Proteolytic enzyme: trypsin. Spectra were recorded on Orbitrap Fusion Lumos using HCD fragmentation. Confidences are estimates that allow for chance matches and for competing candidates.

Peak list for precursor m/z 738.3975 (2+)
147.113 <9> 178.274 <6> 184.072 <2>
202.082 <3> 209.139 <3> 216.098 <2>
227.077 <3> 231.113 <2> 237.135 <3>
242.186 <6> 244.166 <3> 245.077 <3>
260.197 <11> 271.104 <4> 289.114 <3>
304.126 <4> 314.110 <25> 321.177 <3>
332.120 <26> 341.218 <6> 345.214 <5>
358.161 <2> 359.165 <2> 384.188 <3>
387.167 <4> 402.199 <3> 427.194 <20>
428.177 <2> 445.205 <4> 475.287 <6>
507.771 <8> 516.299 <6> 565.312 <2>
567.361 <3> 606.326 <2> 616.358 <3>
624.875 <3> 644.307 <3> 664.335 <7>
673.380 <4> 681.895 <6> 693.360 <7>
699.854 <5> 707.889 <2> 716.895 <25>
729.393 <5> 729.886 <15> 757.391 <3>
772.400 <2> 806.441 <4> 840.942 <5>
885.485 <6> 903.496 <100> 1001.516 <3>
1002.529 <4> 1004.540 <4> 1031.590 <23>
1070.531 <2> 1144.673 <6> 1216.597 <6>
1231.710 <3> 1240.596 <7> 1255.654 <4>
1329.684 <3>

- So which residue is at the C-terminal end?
  Lysine, K.

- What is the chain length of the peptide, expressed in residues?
  A total of 13 residues.

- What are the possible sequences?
  (carb)-SNSLKPLSMSQLK
Confidence: fairly high, 90%

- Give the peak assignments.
  - y1, 147.113
- int. NS-H2O, 184.072
- int. NS, 202.082
- int. SQ, 216.098
- b2-H2O, 227.077
- y2-H2O, 242.186
- y2, 260.197
- a3, 304.126
- b3-H2O, 314.110
- b3, 332.120
- b4-H2O, 427.194
- b4-NH3, 428.177
- b4, 445.205
- y4, 475.287
- y9++, 516.299
- y5, 606.326
- y11++, 616.358
- int. PLSMSQ, 644.307
- y12++, 673.380
- y6, 693.360
- parent-H2O++, 729.393
- parent-NH3++, 729.886
- y7, 806.441
- y8-H2O, 885.485
- y8, 903.496
- b9, 1001.516
- y9, 1031.590
- b10-H2O, 1070.531
- y10, 1144.673
- b11, 1216.597
- y11, 1231.710
- b12, 1329.684